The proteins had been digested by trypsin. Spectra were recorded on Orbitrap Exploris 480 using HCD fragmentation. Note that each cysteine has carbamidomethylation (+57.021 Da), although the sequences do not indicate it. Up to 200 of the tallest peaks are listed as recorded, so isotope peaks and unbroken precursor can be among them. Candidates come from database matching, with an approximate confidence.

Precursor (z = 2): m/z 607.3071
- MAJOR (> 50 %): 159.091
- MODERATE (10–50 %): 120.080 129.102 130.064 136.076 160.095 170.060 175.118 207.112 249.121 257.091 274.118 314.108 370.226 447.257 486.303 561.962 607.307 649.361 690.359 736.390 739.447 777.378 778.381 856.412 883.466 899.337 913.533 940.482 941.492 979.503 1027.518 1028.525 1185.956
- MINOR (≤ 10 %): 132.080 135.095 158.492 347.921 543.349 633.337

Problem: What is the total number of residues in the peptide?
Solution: The peptide is 10 residues long.

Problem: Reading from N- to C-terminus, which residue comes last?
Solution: Arginine (R).

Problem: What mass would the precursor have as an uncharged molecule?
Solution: With 1.00728 as the proton mass, (m/z − 1.00728) × 2 = 1212.600 Da.

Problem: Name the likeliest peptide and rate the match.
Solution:
  WSGFSYPLTR 0.90

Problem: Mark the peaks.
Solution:
* 175.118 = y(1) +R
* 486.303 = y(4) +PLT
* 649.361 = y(5) +Y
* 736.390 = y(6) +S
* 883.466 = y(7) +F
* 940.482 = y(8) +G
* 1027.518 = y(9) +S
* 274.118 = b(2) +WS
* 120.080 = imm F
* 136.076 = imm Y
* 159.091 = imm W
* 160.095 = imm W iso1
* 941.492 = y(8) iso1
* 1028.525 = y(9) iso1